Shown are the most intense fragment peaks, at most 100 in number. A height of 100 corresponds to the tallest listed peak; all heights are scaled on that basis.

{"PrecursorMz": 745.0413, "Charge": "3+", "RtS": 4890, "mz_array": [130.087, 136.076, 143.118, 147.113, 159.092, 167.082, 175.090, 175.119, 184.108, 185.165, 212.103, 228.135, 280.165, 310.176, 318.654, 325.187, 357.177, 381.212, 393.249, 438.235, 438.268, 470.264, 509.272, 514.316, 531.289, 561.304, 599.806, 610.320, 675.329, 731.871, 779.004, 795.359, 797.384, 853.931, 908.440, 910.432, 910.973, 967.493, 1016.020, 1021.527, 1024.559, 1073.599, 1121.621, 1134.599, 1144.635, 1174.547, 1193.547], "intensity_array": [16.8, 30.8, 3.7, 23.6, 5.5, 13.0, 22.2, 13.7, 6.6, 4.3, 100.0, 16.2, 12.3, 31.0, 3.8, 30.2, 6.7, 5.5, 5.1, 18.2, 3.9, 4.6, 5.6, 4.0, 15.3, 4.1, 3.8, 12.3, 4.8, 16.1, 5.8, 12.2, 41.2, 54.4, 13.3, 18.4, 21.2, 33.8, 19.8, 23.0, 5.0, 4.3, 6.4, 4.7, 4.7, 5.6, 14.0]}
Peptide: AMPNILMLRPADGNETAGAYK (secure, 99%)
Modified residues: none
Calculated monoisotopic mass: 2232.1031 Da
Share of listed intensity explained: 72%
Backbone bonds with an ion: 14 of 20
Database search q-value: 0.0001
Protein match: transketolase (KK1_021159, A0A151UC86)
Species: Cajanus cajan
Residues whose order the peaks leave open: A1-M2, N4-I5, P10-D12, G13-E15
Labelled peaks: {"147.113": "y1", "310.176": "y2", "381.212": "y3", "438.235": "y4", "509.272": "y5", "610.320": "y6", "910.432": "y9", "1193.547": "y12", "675.329": "y13++", "731.871": "y14++", "797.384": "y15++", "853.931": "y16++", "967.493": "y18++", "1016.020": "y19++", "130.087": "y1-NH3", "175.090": "a2", "184.108": "int PN-CO", "212.103": "int PN", "228.135": "int NI", "325.187": "int PNI", "514.316": "int LMLR", "136.076": "Imm-Y"}

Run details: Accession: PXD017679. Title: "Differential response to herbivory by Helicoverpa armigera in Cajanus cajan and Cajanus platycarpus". This one is from Cajanus cajan. Experimental condition: material: leaf. The sample was digested using trypsin. Acquisition instrument: Q Exactive HF.